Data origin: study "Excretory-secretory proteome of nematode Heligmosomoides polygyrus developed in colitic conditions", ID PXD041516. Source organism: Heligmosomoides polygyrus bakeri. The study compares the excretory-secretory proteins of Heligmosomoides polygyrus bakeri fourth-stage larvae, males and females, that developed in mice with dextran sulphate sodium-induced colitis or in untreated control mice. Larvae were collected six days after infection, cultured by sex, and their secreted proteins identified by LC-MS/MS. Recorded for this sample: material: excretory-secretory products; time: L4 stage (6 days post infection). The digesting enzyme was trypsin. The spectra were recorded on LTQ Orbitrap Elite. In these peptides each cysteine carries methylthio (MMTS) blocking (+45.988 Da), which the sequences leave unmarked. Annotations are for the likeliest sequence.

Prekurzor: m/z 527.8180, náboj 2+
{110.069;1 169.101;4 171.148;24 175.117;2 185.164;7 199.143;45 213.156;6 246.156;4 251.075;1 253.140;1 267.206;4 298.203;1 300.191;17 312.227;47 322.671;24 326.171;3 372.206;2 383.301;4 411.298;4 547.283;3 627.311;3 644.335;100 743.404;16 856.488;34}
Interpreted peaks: y1 +R (175.117), y2 +A (246.156), y5 +TAE (547.283), y6 +P (644.335), y6++ (322.671), y7 +V (743.404), y7++ (372.206), y8 +L (856.488), b2 +VV (199.143), b3 +L (312.227), b4 +V (411.298), y6-NH3 (627.311), a2 (171.148), a4 (383.301)
Best match: VVLVPTAEAR
Conf.: 0.99
Modified residues: none
Formula: C47H83N13O14
Monoisotopic mass: 1053.6182 Da
Precursor mass error: +3.0 ppm
Explained intensity: 87%
Bonds covered: 6 of 9
From protein: Galectin (HPBE_LOCUS24839, A0A183GQ70)
Position in protein: 35-44
Measured neutral mass: 1053.621 Da
Stretches of unproven order: T6-E8